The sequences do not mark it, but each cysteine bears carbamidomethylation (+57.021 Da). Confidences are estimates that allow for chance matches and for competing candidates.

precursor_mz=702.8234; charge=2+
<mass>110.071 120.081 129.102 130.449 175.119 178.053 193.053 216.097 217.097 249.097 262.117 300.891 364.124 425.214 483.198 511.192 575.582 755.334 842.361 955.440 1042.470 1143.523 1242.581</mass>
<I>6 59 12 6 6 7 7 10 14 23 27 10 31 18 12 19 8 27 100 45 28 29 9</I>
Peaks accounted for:
| m/z | ion |
|---|---|
| 175.119 | y1+ |
| 425.214 | y3+ |
| 755.334 | y6+ |
| 842.361 | y7+ |
| 955.440 | y8+ |
| 1042.470 | y9+ |
| 1143.523 | y10+ |
| 262.117 | b2+ |
| 216.097 | NT internal |
| 120.081 | immonium F |
Putative peptide: FNTSISTNDSYR
Certainty: 0.99
Other contenders: none
Chemical formula: C59H89N17O23 | Mass error: +0.4 ppm | Explained intensity: 68% | Bond coverage: 7 of 11

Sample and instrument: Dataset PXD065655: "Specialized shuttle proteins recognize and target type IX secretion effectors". Taxonomy: Flavobacterium johnsoniae. Experimental condition: strain: CJ1827 (streptomycin-resistant derivative of ATCC 17061); material: cell lysate; medium: Casitone Yeast Extract (CYE); extract: anti-GFP co-immunoprecipitation after DSSO cross-linking. enzyme=trypsin. Spectrometer: Q Exactive Plus. The software merged each recognised isotope cluster into one peak at charge 1.